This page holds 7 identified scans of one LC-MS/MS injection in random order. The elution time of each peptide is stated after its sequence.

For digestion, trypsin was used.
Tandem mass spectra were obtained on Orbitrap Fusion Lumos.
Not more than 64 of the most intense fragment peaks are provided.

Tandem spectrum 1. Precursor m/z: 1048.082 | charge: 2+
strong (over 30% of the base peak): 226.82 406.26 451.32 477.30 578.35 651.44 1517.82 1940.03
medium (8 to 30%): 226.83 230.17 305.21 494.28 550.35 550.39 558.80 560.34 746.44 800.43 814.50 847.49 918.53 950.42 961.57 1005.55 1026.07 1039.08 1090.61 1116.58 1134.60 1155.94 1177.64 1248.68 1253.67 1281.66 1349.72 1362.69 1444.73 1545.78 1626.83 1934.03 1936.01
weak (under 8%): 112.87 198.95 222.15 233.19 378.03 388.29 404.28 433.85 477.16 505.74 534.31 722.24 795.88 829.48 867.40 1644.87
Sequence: [+304.2071]-TATPATASQ[+0.9840]FYTVK[+304.2071] (0.99)
Annotation:
305.21: whole tag
406.26: b1
451.32: y1
477.30: b2
550.39: y2
560.34: b3-18
578.35: b3
651.44: y3
746.44: b5
814.50: y4
829.48: b6-18
847.49: b6
918.53: b7
961.57: y5
1005.55: b8
1039.08: prec-18^2
1090.61: y6
1116.58: b9-18
1134.60: b9
1177.64: y7
1248.68: y8
1253.67: a10
1281.66: b10
1349.72: y9
1444.73: b11
1517.82: y11
1545.78: b12
1626.83: b13-18
Eluted at 65.8 min

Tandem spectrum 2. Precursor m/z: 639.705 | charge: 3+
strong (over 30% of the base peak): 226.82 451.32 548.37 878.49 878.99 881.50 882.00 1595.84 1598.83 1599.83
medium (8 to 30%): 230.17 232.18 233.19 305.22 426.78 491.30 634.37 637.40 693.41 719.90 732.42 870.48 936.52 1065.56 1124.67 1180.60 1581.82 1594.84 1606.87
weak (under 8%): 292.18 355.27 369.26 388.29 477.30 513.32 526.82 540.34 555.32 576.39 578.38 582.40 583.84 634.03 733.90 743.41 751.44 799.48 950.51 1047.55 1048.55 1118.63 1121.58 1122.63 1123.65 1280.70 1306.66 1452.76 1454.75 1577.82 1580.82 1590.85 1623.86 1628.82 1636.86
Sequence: [+304.2071]-K[+304.2071]DEAGGNWK[+304.2071] (0.99)
Annotation:
305.22: whole tag
369.26: b1^2
426.78: b2^2
451.32: y1
491.30: b3^2
526.82: b4^2
555.32: b5^2
583.84: b6^2
634.03: prec-17^3
634.37: prec-17^3 M+1
637.40: y2
733.90: b8^2
751.44: y3
936.52: y6
1047.55: y7-18
1048.55: y7-17
1065.56: y7
1180.60: y8
1280.70: b7
Eluted at 48.0 min

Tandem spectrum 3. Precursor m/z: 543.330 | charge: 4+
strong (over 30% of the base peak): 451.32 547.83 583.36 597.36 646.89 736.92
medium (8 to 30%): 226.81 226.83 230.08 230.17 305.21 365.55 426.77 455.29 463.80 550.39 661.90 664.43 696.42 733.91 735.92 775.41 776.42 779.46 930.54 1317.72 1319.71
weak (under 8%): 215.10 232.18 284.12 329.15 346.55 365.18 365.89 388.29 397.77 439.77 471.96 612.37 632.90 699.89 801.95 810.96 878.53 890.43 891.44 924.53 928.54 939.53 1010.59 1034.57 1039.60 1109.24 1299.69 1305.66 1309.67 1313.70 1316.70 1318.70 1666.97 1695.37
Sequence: [+304.2071]-GK[+304.2071]DQGVVVN[+0.9840]NVK[+304.2071] (0.95)
Annotation:
215.10: internal VN[+0.9840]
230.08: internal N[+0.9840]N
305.21: whole tag
329.15: internal VN[+0.9840]N
397.77: b2^2
439.77: y5^2
451.32: y1
455.29: b3^2
547.83: b5^2
550.39: y2
597.36: b6^2
646.89: b7^2
664.43: y3
696.42: b8^2
779.46: y4
810.96: b10^2
878.53: y5
Eluted at 49.8 min

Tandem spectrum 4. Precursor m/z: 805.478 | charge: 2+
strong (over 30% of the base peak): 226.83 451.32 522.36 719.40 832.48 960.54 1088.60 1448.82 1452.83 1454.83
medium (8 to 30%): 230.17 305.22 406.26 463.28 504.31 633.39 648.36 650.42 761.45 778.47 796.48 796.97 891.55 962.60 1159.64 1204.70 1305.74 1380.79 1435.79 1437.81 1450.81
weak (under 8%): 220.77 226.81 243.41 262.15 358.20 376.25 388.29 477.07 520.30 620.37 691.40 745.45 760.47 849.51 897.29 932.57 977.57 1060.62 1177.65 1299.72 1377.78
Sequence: [+304.2071]-TGGQALQQAK[+304.2071] (0.99)
Annotation:
305.22: whole tag
406.26: b1
451.32: y1
463.28: b2
520.30: b3
522.36: y2
620.37: a4
633.39: y3-17
648.36: b4
650.42: y3
691.40: a5
719.40: b5
760.47: y4-18
761.45: y4-17
778.47: y4
796.48: prec-18^2
796.97: prec-17^2
832.48: b6
891.55: y5
960.54: b7
962.60: y6
1088.60: b8
1159.64: b9
1204.70: y9
Eluted at 42.0 min

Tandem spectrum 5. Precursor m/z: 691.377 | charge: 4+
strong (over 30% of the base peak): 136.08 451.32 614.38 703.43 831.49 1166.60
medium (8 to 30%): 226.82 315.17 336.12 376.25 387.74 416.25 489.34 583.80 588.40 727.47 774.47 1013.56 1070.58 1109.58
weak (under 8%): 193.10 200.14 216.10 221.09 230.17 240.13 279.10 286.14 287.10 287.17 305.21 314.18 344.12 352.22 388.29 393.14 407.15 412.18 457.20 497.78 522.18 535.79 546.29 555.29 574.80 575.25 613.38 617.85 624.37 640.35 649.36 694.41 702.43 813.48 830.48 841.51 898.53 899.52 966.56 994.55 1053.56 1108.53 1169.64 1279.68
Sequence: [+304.2071]-ALVDAGYDGIVSAGVGN[+0.9840]GNLYK[+304.2071] (0.95)
Annotation:
136.08: imm(Y)
193.10: internal GY-28
216.10: internal SAG
221.09: internal GY
279.10: internal YD
286.14: internal VDA
287.10: internal N[+0.9840]GN
305.21: whole tag
315.17: internal VSAG
336.12: internal GYD
344.12: internal GN[+0.9840]GN
376.25: b1
393.14: internal GYDG
407.15: internal DAGY
451.32: y1
489.34: b2
535.79: y7^2
588.40: b3
614.38: y2
649.36: y10^2
703.43: b4
727.47: y3
774.47: b5
813.48: b6-18
831.49: b6
841.51: y4
898.53: y5
966.56: a7
994.55: b7
1013.56: y6
1053.56: y7-17
1070.58: y7
1109.58: b8
1166.60: b9
1169.64: y8
1279.68: b10
Eluted at 82.2 min

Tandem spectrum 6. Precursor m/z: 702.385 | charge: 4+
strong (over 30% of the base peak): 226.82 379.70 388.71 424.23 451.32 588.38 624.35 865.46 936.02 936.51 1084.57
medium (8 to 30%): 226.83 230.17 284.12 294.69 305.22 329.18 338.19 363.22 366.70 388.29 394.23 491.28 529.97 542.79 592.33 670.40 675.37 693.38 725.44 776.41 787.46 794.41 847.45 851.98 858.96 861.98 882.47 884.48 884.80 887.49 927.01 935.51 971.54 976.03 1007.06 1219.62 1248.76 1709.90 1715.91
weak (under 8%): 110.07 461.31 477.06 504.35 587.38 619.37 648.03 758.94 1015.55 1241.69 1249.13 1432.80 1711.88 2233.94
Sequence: [+304.2071]-ADTTTAAPADAK[+304.2071]PMMHHK[+304.2071] (0.99)
Annotation:
110.07: imm(H)
284.12: internal PAD
294.69: y2^2
305.22: whole tag
363.22: y3^2
451.32: y1
491.28: b2
504.35: internal AK[+304.2071]
529.97: y8^3
542.79: y6^2
588.38: y2
592.33: b3
619.37: internal DAK[+304.2071]
624.35: y11^3
648.03: y12^3
675.37: b4-18
693.38: b4
725.44: y3
758.94: y7^2
776.41: b5-18
787.46: internal PADAK[+304.2071]
794.41: b5
847.45: b6-18
851.98: y9^2
861.98: b12^2
865.46: b6
887.49: y10^2
927.01: y11-18^2
936.02: y11^2
936.51: b7
971.54: y12^2
976.03: b14^2
1007.06: y13^2
1015.55: b8-18
1084.57: y6
1219.62: b10
Eluted at 44.6 min

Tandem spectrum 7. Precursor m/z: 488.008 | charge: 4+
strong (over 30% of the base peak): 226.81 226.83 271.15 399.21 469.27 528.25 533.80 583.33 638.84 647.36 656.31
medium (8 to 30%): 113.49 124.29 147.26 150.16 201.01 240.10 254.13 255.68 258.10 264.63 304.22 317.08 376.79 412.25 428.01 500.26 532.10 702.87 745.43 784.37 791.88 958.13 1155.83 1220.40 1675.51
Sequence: NRQEQQVENSEK[+304.2071]R (0.99)
Annotation:
254.13: b2-17
264.63: b4^2
271.15: b2
304.22: y2^2
399.21: b3
412.25: y4^2
469.27: y5^2
500.26: a4
528.25: b4
533.80: y6^2
583.33: y7^2
638.84: y8-17^2
647.36: y8^2
656.31: b5
702.87: y9-17^2
784.37: b6
Eluted at 20.3 min